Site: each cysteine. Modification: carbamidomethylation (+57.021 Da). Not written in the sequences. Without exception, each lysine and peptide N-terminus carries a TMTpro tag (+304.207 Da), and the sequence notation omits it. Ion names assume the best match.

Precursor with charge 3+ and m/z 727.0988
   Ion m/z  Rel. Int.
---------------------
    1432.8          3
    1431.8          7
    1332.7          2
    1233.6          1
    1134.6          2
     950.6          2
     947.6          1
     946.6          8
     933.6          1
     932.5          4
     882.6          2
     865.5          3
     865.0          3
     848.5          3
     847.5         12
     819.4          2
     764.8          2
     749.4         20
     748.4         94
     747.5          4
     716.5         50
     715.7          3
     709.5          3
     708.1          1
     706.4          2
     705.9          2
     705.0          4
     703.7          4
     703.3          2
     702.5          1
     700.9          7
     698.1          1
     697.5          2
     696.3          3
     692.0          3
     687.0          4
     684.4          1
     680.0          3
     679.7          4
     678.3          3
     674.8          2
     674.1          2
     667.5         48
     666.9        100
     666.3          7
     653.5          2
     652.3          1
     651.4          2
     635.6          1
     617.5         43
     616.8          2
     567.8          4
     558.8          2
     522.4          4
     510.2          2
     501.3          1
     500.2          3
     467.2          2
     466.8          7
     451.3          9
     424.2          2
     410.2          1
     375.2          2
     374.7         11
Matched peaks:
451.3 y1 +K
522.4 y2 +A
651.4 y3 +E
847.5 y5 +VP
946.6 y6 +V
932.5 b7
510.2 b8++ +S
1134.6 b9 +D
567.8 b9++
617.5 b10++ +V
666.9 b11++ +V
865.0 b15++
374.7 y4++ or b5++
716.5 y11++ or b12++
748.4 y4 or b5
652.3 y3 isotope
848.5 y5 isotope
933.6 b7 isotope
947.6 y6 isotope
Best match: SGVTVAISDVVVPEAK (0.99)
Chemical formula: C85[13C]14H169N19[15N]4O30
Monoisotopic mass: 2178.2757 Da
Error: -0.5 ppm
Intensity explained: 65%
Bond coverage: 8 of 15
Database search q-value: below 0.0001
Source protein: DNA-directed RNA polymerase subunit beta' (rpoC, A0ABY3WDV2)
Protein positions: 727-742

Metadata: Organism of origin: Streptomyces formicae. Experimental condition: material: whole-cell biomass; medium: SFM agar; time: 5 days growth. The protein sample was treated with trypsin for digestion. MS/MS on Orbitrap Eclipse, fragmentation by CID. Fragment tolerance: 0.5 m/z.